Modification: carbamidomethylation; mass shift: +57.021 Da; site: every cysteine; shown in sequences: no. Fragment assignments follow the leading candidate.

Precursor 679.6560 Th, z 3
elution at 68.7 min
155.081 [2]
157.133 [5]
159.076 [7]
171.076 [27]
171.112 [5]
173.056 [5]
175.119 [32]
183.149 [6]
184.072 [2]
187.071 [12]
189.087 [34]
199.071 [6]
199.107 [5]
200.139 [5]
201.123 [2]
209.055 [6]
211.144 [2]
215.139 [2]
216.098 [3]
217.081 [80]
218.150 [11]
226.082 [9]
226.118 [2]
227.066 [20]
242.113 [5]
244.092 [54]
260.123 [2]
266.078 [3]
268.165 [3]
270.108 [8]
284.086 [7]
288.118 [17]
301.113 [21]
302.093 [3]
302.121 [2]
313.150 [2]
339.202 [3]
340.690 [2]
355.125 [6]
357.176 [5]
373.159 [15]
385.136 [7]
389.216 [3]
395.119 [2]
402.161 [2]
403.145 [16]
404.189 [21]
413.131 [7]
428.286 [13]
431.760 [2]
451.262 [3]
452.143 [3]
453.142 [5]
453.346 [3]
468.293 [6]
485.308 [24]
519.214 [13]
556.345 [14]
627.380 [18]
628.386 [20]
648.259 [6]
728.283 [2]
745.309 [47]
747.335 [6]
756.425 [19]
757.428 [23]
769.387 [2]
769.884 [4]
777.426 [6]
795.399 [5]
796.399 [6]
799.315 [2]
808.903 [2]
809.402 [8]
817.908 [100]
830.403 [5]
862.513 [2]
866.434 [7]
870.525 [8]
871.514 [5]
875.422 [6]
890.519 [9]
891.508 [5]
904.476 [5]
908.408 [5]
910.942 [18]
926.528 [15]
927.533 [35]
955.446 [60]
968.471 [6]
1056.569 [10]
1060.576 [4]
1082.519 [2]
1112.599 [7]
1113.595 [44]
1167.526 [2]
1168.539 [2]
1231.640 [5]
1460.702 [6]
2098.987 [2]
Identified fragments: 175.119 (y(1) +R); 404.189 (y(3) +ND); 519.214 (y(4) +D); 648.259 (y(5) +E); 745.309 (y(6) +P); 373.159 (y(6)^2+); 955.446 (y(8) +PL); 1167.526 (y(10) +PD); 769.387 (y(13)^2+ +TLR); 817.908 (y(14)^2+ +P); 875.422 (y(15)^2+ +D); 910.942 (y(16)^2+ +A); 217.081 (b(2) +TD); 288.118 (b(3) +A); 403.145 (b(4) +D); 1082.519 (b(10)); 728.283 (y(6)-NH3); 808.903 (y(14)-H2O^2+); 809.402 (y(14)-NH3^2+); 199.071 (b(2)-H2O); 270.108 (b(3)-H2O); 385.136 (b(4)-H2O); 189.087 (a(2)); 260.123 (a(3)); 159.076 (int(DA-CO)); 171.112 (int(PT-CO)); 183.149 (int(PL-CO)); 187.071 (int(DA)); 199.107 (int(PT)); 211.144 (int(PL)); 215.139 (int(TL)); 468.293 (int(PTLR)); 769.884 (y(13)^2+ iso1); 1168.539 (y(10) iso1)
Sequence: TDADPTLRPDPLPEDNDR
ID confidence: very high, 99%
Formula: C84H133N25O34; Precursor mass error: +0.7 ppm; Matched intensity: 49%; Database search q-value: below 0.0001
Apparently also in the isolation window: DQGEGLEAAGPLAK [z=2] - 218.150 (y(2)); 244.092 (b(2)); 301.113 (b(3)); 428.286 (y(4)); 485.308 (y(5)); 556.345 (y(6)); 627.380 (y(7)); 756.425 (y(8)); 926.528 (y(10)); 1112.599 (y(12))

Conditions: Species listed for the study: Alteromonas macleodii and Ruegeria pomeroyi DSS-3. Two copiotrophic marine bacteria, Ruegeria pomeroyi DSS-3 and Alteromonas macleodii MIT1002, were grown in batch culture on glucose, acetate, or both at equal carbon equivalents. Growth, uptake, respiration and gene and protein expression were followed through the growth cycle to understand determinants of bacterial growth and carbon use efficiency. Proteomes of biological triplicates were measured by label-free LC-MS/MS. Sample details: strain: DSS-3; material: cells; medium: acetate. Digestion enzyme: trypsin. Run on Orbitrap Fusion.